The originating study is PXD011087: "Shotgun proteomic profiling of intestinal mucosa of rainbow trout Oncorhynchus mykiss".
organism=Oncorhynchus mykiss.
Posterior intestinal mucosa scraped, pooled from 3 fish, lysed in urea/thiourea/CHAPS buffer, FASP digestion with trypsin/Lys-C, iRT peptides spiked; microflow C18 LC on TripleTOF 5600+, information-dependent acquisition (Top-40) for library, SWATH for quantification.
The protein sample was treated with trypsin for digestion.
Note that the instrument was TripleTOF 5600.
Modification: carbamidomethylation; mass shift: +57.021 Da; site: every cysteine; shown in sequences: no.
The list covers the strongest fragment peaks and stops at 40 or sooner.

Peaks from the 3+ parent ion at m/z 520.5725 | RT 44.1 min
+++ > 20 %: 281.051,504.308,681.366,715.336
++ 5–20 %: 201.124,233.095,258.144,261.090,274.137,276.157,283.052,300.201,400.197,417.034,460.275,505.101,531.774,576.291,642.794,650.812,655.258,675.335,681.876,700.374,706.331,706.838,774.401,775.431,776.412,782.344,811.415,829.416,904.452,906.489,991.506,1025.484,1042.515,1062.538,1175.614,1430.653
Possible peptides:
1. MEQEHMVNWVEK [99%]
Modified residues: none
Molecular formula: C67H102N18O21S2
Calculated monoisotopic mass: 1558.6908 Da
Mass error: +3.1 ppm
Matched intensity: 18%
Backbone bonds with an ion: 6 of 11
Measured neutral mass: 1558.696 Da
What each peak is:
m/z 233.10: a_2
m/z 258.14: y_2-H2O
m/z 261.09: b_2
m/z 276.16: y_2
m/z 655.26: b_5
m/z 675.34: y_5
m/z 706.33: y_11-NH3++
m/z 774.40: y_6
m/z 1025.48: y_8-NH3
m/z 1042.52: y_8